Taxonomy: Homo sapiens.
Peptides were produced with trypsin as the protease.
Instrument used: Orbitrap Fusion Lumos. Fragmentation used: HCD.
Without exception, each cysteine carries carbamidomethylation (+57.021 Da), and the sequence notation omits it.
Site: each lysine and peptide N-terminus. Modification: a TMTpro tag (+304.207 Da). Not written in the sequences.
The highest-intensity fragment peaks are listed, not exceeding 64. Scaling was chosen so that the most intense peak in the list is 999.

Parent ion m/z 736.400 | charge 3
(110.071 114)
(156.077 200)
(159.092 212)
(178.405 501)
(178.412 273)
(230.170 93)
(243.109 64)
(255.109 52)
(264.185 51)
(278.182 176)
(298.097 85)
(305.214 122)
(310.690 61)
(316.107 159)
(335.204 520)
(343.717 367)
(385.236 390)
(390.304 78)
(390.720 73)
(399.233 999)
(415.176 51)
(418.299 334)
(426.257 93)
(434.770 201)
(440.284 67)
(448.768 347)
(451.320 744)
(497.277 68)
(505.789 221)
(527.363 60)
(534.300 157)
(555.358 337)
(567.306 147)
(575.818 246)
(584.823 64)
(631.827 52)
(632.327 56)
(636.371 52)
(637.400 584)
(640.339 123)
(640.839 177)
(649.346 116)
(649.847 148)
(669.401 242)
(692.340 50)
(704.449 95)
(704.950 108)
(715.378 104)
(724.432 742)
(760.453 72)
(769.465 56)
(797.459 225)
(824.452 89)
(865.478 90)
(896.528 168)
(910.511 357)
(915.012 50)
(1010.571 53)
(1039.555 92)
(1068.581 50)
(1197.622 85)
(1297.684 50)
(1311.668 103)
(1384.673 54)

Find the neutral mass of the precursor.
2206.178 Da, where the mass equals 3 times (m/z − 1.00728).

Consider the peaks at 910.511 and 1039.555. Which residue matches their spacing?
Here the gap is 129.044, a match for glutamate (E) with its residue mass of 129.043.

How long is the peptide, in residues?
The peptide is 13 residues long.

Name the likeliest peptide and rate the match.
LHNQVNGTEWSWK
Estimated probability: 99%

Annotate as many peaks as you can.
- immonium H, 110.071
- immonium W, 159.092
- internal-NQ, 243.109
- b2^2, 278.182
- tag ion, 305.214
- y2-NH3^2, 310.690
- b3^2, 335.204
- a1, 390.304
- b4-NH3^2, 390.720
- b4^2, 399.233
- b1, 418.299
- b5^2, 448.768
- y1, 451.320
- b6-NH3^2, 497.277
- b6^2, 505.789
- a2, 527.363
- b7^2, 534.300
- b2, 555.358
- b8-H2O^2, 575.818
- b8^2, 584.823
- y2, 637.400
- b9-H2O^2, 640.339
- b9-H2O^2+i, 640.839
- b9^2, 649.346
- b9^2+i, 649.847
- b3, 669.401
- y3, 724.432
- a4, 769.465
- b4, 797.459
- b5, 896.528
- y4, 910.511
- b6, 1010.571
- y5, 1039.555
- y7, 1197.622
- b9, 1297.684
- y8, 1311.668